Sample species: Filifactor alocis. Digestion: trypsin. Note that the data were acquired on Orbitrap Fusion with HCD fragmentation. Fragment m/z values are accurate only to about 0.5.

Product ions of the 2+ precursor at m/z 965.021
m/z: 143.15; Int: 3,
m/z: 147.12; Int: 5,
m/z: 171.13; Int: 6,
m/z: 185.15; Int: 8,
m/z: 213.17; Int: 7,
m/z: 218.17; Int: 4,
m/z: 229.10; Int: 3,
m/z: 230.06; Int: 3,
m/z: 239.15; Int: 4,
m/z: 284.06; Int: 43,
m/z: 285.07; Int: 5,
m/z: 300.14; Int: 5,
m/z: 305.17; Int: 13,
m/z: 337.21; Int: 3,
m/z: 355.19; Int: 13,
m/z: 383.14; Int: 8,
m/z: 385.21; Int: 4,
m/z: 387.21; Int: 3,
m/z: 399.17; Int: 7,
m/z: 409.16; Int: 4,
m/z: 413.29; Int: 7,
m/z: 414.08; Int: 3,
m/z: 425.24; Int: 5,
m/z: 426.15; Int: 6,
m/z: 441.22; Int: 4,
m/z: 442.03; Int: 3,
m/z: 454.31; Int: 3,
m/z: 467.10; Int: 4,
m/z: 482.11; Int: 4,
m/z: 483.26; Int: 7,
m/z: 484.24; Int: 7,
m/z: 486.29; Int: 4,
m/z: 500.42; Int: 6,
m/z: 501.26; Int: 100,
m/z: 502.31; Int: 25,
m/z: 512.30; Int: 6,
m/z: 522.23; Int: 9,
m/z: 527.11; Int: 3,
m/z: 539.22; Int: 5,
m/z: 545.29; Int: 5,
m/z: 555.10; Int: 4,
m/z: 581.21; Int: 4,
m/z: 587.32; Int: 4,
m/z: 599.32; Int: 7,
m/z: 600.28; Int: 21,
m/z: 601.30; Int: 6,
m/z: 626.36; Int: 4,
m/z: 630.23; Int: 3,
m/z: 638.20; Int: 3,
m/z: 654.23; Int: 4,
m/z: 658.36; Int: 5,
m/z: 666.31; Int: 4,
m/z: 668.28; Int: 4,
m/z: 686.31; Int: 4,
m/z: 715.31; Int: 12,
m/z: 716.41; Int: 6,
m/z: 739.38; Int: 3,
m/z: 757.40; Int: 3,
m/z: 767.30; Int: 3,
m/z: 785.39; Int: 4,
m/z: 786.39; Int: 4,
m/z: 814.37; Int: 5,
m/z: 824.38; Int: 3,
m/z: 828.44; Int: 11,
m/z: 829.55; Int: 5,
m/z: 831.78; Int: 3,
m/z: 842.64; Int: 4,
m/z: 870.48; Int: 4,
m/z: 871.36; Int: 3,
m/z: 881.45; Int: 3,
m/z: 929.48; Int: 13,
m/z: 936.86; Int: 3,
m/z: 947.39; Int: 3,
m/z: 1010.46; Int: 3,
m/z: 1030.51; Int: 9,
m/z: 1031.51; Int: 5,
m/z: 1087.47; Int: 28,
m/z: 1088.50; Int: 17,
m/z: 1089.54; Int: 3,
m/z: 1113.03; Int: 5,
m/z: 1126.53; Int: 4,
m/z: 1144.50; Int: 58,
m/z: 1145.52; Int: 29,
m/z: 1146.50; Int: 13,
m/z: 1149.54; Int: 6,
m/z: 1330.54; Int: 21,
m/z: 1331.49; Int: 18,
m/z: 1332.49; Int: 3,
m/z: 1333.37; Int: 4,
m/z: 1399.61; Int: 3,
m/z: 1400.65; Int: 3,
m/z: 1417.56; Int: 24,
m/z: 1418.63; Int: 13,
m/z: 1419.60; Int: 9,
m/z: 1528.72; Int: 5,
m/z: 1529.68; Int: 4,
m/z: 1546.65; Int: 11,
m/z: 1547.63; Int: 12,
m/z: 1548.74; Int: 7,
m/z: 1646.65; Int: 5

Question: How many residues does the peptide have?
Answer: The peptide is 19 residues long.

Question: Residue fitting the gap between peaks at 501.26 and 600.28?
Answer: Difference 99.02, in line with valine (V) (residue mass 99.07).

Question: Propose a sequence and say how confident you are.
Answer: GILVESWGGTTIDVPVSAK
ID confidence: 99%
Runners-up: n/a

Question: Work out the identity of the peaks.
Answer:
a2 143.15
y1 147.12
b2 171.13
y2 218.17
b3 284.06
y3 305.17
a4 355.19
b4 383.14
y4-NH3 387.21
y5-H2O 483.26
y5 501.26
y5+i 502.31
b5 512.30
b6-H2O 581.21
b6 599.32
y6 600.28
y6+i 601.30
y7 715.31
y7+i 716.41
a7 757.40
b7-H2O 767.30
b7 785.39
a8 814.37
b8-H2O 824.38
y8 828.44
y8+i 829.55
y9 929.48
y10 1030.51
y10+i 1031.51
y11 1087.47
y11+i 1088.50
y12-H2O 1126.53
y12 1144.50
y12+i 1145.52
y13 1330.54
y13+i 1331.49
y14-H2O 1399.61
y14 1417.56
y14+i 1418.63
y15-H2O 1528.72
y15 1546.65
y15+i 1547.63

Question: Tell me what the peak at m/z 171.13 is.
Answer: The peak at m/z 171.13 belongs to b2, i.e. the first 2 residues (GI), charge 1+.

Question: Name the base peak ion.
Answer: What appears at m/z 501.26 is y5, namely the last 5 residues (PVSAK), charge 1+.

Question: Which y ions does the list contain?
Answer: y1, y2, y3, y5, y6, y7, y8, y9, y10, y11, y12, y13, y14 and y15.